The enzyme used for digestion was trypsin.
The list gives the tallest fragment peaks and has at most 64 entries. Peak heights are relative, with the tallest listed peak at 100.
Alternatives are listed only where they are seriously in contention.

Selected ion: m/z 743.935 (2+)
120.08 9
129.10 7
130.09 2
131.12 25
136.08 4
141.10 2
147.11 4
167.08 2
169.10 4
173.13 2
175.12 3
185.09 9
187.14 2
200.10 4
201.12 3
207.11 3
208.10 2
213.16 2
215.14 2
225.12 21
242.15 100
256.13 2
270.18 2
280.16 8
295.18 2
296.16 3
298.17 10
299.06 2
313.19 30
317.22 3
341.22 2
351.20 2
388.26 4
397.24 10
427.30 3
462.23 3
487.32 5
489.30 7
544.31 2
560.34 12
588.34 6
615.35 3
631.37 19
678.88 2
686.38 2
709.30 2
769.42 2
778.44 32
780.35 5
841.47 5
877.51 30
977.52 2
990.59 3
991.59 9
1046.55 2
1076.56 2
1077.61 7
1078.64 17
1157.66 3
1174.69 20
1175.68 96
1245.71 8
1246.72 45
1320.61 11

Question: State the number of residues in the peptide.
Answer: Peptide length = 15 residues.

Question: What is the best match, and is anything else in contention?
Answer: LQAPSIVFAATAGLK
Conf.: confident

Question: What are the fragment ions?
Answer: 120.08 -> Imm-F, 129.10 -> y1-H2O, 130.09 -> y1-NH3, 141.10 -> internal-AP-CO, 147.11 -> y1, 167.08 -> internal-PS-H2O, 169.10 -> internal-AP, 173.13 -> internal-SI-CO, 185.09 -> internal-PS, 200.10 -> internal-QA, 201.12 -> internal-SI, 213.16 -> internal-IV, 225.12 -> b2-NH3, 242.15 -> b2, 256.13 -> internal-APS, 280.16 -> internal-PSI-H2O, 295.18 -> b3-H2O, 296.16 -> b3-NH3, 298.17 -> internal-PSI, 313.19 -> b3, 317.22 -> y3, 388.26 -> y4, 397.24 -> internal-PSIV, 489.30 -> y5, 544.31 -> internal-PSIVF, 560.34 -> y6, 615.35 -> internal-PSIVFA, 631.37 -> y7, 678.88 -> y14-NH3++, 778.44 -> y8, 877.51 -> y9, 990.59 -> y10, 1077.61 -> y11, 1157.66 -> y12-NH3, 1174.69 -> y12, 1245.71 -> y13

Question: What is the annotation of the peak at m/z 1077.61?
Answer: m/z: 1077.61 | Ion: y11 | Description: the last 11 residues (SIVFAATAGLK), charge 1+

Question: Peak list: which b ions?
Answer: b2 and b3.

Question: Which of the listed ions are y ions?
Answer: y1, y3, y4, y5, y6, y7, y8, y9, y10, y11, y12 and y13.

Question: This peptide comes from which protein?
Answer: Trafficking protein particle complex II-specific subunit 65 IgD3 domain-containing protein (SMACR_02794, A0A8S9A3P8), residues 167 to 181.